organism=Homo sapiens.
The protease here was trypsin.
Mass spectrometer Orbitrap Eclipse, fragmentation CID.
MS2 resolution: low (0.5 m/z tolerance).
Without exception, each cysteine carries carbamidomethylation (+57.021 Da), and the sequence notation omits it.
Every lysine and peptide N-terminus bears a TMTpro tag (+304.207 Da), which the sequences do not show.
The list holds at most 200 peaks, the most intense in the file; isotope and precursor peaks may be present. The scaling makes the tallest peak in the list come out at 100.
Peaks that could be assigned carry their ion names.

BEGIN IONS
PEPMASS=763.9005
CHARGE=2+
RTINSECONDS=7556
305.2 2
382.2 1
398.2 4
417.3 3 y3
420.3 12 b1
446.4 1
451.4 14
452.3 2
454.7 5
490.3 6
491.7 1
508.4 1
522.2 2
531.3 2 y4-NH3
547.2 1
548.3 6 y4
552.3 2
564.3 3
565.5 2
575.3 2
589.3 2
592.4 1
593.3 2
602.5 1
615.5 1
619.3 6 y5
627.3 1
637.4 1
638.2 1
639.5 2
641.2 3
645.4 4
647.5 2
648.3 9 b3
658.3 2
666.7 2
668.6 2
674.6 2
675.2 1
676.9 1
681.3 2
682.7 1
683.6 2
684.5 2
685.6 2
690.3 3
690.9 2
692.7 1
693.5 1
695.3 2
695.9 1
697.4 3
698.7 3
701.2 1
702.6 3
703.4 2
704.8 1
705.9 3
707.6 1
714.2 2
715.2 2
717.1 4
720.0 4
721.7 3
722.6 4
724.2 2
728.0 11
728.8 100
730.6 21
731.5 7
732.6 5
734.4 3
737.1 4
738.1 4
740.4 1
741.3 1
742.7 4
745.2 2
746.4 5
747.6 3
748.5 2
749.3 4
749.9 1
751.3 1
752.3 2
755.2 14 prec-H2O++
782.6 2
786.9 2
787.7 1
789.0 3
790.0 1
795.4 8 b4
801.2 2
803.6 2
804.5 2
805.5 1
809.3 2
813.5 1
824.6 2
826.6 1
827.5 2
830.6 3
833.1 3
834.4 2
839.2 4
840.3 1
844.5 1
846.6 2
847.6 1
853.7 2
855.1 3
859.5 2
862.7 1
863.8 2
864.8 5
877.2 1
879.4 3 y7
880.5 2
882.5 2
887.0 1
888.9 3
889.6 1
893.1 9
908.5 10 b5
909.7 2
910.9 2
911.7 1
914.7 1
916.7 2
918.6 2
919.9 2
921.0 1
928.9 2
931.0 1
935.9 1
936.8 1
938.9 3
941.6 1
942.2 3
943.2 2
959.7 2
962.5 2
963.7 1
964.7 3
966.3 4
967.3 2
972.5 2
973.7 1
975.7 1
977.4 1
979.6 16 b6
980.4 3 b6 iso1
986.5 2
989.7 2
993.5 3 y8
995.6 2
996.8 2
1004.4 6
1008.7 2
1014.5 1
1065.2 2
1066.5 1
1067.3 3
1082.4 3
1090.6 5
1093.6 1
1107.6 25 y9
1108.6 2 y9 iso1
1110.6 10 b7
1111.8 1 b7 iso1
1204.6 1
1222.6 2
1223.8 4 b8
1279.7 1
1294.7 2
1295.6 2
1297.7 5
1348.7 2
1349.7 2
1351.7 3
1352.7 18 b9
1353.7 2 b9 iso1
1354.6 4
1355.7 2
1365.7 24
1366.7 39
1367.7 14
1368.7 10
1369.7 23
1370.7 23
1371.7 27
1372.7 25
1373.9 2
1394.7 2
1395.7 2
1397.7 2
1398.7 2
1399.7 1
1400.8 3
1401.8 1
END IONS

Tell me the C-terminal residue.
Arginine, R.

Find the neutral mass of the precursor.
1525.786 Da, calculated as (m/z − 1.00728) × 2.

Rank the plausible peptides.
DNNFLAMLER, 0.99

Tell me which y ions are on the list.
y3, y4, y5, y7, y8 and y9.

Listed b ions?
b1, b3, b4, b5, b6, b7, b8 and b9.

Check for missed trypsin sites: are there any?
Missed cleavages: none.

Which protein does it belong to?
Protein N-lysine methyltransferase METTL21A (METTL21A, Q8WXB1), residues 180 to 189.